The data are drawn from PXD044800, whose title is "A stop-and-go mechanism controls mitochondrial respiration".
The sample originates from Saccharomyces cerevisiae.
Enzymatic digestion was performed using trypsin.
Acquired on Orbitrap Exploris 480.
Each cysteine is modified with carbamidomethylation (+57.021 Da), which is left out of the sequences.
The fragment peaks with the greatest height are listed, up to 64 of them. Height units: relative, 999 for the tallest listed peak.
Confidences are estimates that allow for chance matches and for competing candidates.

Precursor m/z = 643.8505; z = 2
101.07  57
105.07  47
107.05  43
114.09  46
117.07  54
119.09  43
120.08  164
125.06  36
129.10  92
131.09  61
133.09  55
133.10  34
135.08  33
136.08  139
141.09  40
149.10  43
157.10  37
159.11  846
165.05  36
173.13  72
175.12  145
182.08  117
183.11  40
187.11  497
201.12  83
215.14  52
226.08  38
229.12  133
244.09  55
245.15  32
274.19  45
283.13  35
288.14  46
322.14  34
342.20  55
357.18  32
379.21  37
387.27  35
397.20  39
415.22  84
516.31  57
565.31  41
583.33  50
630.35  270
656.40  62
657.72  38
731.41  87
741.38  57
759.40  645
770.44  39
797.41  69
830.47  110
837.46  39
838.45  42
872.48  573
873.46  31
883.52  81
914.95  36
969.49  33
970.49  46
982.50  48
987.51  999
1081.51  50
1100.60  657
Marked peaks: 159.11: a2; 175.12: y1; 187.11: b2; 201.12: int. LD-CO; 226.08: int. EN-H2O; 229.12: int. LD; 244.09: int. EN; 274.19: y2; 342.20: int. LDI; 357.18: int. IEN; 387.27: y3; 397.20: b4-H2O; 415.22: b4; 630.35: y5; 759.40: y6; 872.48: y7; 970.49: y8-NH3; 987.51: y8; 1100.60: y9
Peptide: SVLDIENEIVR
Probability correct: 0.99
Share of listed intensity explained: 68%
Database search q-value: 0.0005
Peptide ends: one end was not made by the enzyme
Residues the ladder does not order: S1-V2, N7-E8